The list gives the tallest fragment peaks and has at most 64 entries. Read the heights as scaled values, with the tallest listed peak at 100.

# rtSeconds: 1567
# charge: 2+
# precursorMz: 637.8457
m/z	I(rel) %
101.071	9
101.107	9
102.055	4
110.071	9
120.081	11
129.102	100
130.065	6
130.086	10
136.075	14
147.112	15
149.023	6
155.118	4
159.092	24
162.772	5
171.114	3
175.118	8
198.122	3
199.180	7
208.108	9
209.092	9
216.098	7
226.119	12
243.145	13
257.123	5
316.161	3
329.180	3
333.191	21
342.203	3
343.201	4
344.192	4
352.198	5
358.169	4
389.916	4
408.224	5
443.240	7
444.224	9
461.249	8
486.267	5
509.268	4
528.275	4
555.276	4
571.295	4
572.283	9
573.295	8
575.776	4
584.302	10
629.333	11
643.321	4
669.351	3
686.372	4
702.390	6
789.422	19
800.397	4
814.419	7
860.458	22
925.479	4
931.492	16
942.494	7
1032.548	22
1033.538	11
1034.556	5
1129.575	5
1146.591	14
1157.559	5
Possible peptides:
- KNTAASLQQWK - very high, 99%
PTMs: none | Calculated mass: 1273.6779 Da | Mass error: -0.8 ppm | Explained intensity: 70% | Cleavages seen: 10 of 10 | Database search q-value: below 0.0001 | Protein's organism: Homo sapiens
Assignments: 129.102 y1-H2O; 159.092 W immonium; 860.458 y7; 1032.548 y9; 333.191 y2; 789.422 y6; 931.492 y8; 147.112 y1; 1146.591 y10; 243.145 b2; 226.119 b2-NH3; 629.333 precursor-NH3++; 130.086 y1-NH3; 444.224 y3-NH3; 101.107 a1; 101.071 Q immonium; 572.283 y4-NH3; 461.249 y3; 573.295 b6; 216.098 int(NT); 443.240 y3-H2O; 942.494 b9; 702.390 y5; 1129.575 y10-NH3; 257.123 int(QQ); 486.267 b5; 925.479 b9-NH3; 571.295 y4-H2O; 344.192 b3; 686.372 b7; 358.169 int(NTAA); 316.161 y2-NH3; 329.180 int(SLQ); 669.351 b7-NH3

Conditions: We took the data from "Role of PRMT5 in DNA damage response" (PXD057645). Source organism: Homo sapiens. Protein reduced with 5 mM TCEP, alkylated with 50 mM iodoacetamide, trypsin digested (1:50, 16 h, 37 °C), C18 desalted, resuspended in 2% acetonitrile/0.1% formic acid; LC-MS/MS on Orbitrap Exploris 240. The digestion used trypsin. Precursors were fragmented using HCD; instrument: Orbitrap Exploris 240.